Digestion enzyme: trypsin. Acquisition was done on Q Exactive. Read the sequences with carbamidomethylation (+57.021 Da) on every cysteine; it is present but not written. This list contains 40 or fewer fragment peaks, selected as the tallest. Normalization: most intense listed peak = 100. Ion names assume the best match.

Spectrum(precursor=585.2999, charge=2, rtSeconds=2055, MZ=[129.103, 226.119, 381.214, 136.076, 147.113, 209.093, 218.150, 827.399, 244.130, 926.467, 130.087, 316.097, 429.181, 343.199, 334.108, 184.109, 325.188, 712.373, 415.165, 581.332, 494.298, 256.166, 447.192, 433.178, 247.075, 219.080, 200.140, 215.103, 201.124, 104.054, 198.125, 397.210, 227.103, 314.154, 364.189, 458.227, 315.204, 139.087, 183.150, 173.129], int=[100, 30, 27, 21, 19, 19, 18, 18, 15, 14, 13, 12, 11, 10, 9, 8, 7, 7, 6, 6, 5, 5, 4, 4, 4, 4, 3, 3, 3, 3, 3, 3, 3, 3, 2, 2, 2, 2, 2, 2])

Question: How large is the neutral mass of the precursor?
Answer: Evaluating 2 × (m/z − 1.00728) gives 1168.585 Da.

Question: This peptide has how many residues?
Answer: 10 residues long.

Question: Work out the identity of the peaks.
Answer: 147.113 y1, 218.150 y2, 381.214 y3, 494.298 y4, 581.332 y5, 712.373 y6, 827.399 y7, 926.467 y8, 244.130 b2, 343.199 b3, 458.227 b4, 129.103 y1-H2O, 130.087 y1-NH3, 200.140 y2-H2O, 201.124 y2-NH3, 364.189 y3-NH3, 226.119 b2-H2O, 227.103 b2-NH3, 325.188 b3-H2O, 315.204 a3, 215.103 int. VD, 219.080 int. MS, 247.075 int. DM, 316.097 int. DMS-H2O, 334.108 int. DMS, 433.178 int. VDMS, 447.192 int. DMSI, 104.054 M immonium, 136.076 Y immonium

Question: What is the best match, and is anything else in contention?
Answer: DKVDMSIYAK, probability 99%